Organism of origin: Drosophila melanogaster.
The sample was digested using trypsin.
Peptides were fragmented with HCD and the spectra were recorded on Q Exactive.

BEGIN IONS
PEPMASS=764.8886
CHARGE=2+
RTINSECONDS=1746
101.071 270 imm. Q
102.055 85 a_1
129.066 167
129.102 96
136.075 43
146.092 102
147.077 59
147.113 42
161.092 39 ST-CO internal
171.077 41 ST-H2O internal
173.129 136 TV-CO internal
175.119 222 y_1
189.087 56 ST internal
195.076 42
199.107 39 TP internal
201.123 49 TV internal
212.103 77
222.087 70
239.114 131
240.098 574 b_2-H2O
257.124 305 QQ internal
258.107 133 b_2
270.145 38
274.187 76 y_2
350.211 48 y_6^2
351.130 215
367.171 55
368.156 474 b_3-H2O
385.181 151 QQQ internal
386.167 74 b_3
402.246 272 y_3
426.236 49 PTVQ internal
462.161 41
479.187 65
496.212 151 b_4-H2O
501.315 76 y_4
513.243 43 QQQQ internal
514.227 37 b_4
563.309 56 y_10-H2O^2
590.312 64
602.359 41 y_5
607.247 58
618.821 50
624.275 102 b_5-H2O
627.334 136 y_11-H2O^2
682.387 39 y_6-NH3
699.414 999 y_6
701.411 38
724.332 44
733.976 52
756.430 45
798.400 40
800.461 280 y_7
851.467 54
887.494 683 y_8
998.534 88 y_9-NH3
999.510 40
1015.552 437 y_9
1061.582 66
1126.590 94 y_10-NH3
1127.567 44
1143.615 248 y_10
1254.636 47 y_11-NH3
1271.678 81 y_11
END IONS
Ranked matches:
1) EQQQQSTPTVQVR 99%
Explained intensity: 79% | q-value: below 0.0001 | Protein: Twenty-four, isoform B (tyf, Q9W4M7) | Precursor neutral mass: 1527.763 Da